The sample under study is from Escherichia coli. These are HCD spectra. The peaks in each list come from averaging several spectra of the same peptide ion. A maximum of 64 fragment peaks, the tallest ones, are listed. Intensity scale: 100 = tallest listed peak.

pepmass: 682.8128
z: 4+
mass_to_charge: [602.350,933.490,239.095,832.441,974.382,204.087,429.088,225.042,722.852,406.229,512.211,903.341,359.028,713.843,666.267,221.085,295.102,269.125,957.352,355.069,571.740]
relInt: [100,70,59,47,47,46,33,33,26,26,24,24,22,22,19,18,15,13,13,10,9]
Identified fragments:
ion	m/z
int PGN	269.125
y4	406.229
b5-H2O	512.211
b12++	571.740
y6	602.350
y14-H2O++	713.843
y14++	722.852
y8	832.441
b9	903.341
y9	933.490
b10-NH3	957.352
b10	974.382
Proposed peptide: GDDNKNSGDAPAAAPGNNETTEPVGTTK [90%]
Mods: none
Calculated mass: 2727.2220 Da
Matched intensity: 62%
Cleavages seen: 8 of 27
Organism: Escherichia coli